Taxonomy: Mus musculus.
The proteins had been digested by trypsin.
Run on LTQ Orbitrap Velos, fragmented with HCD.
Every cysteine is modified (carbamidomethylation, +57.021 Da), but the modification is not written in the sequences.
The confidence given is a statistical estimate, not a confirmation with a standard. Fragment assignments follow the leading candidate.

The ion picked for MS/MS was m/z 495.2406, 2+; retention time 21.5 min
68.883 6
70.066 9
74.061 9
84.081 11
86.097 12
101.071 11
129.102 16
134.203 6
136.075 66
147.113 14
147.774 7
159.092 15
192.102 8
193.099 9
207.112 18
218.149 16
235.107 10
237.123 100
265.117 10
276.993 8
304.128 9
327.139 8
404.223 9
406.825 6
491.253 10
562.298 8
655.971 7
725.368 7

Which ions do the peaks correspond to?
a1 = 74.06; K-NH3 immonium = 84.08; y1-H2O = 129.10; Y immonium = 136.08; y1 = 147.11; W immonium = 159.09; int YA-CO = 207.11; y2 = 218.15; int YA = 235.11; a2 = 237.12; b2 = 265.12; y3 = 404.22; y5 = 562.30; y6 = 725.37

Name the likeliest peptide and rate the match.
- TYYASWAK (99%)